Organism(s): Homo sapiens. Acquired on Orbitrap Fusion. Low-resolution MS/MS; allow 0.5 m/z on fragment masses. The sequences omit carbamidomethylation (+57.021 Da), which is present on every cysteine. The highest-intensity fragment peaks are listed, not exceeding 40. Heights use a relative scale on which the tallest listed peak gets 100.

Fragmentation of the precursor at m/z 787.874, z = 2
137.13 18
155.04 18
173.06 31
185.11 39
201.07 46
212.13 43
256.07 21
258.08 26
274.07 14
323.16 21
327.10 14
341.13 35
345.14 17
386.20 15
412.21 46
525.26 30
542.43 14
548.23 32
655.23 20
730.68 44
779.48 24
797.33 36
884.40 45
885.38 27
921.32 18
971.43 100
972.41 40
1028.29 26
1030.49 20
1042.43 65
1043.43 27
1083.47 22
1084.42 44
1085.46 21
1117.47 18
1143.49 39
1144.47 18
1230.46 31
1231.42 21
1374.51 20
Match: AEGSSTASSGSQLAEGK(+8) 99%
Chemical formula: C55[13C]6H103N17[15N]2O29; Calculated mass: 1573.7311 Da; Explained intensity: 67%; Cleavages seen: 13 of 16
Fragment ions:
y1-H2O: 137.13
y1: 155.04
a2: 173.06
b2: 201.07
y2: 212.13
b3: 258.08
y3-H2O: 323.16
b4-H2O: 327.10
y3: 341.13
b4: 345.14
y4: 412.21
y5: 525.26
y8: 797.33
y9: 884.40
y9 M+1: 885.38
y10: 971.43
y10 M+1: 972.41
y11: 1042.43
y11 M+1: 1043.43
y12: 1143.49
y12 M+1: 1144.47
y13: 1230.46
y13 M+1: 1231.42
y15: 1374.51